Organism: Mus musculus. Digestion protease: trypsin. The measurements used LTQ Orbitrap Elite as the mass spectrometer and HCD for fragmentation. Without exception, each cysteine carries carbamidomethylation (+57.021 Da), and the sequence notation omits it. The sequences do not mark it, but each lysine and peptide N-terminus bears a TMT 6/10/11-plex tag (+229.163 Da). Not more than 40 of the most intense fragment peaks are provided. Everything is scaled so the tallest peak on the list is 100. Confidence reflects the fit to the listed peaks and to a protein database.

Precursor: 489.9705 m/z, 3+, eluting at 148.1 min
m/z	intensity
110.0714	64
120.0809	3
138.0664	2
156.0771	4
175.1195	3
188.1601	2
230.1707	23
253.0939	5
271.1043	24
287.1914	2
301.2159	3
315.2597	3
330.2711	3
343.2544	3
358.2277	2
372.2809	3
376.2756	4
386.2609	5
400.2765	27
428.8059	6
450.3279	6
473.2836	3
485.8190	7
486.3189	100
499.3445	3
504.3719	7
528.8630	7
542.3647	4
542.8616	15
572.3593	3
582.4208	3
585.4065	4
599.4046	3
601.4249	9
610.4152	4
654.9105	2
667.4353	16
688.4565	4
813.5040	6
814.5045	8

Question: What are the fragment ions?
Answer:
| m/z | ion |
|---|---|
| 271.1043 | y(2) |
| 287.1914 | b(1) |
| 400.2765 | b(2) |
| 499.3445 | b(3) |
| 428.8059 | b(4)(2+) |
| 486.3189 | b(5)(2+) |
| 542.8616 | b(6)(2+) |
| 599.4046 | b(7)(2+) |
| 253.0939 | y(2)-H2O |
| 372.2809 | a(2) |
| 572.3593 | int VKD |
| 110.0714 | H immonium |
| 230.1707 | tag ion |

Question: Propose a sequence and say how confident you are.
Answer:
  GIVKDIIHD (prob. 99%)

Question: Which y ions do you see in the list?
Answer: y2.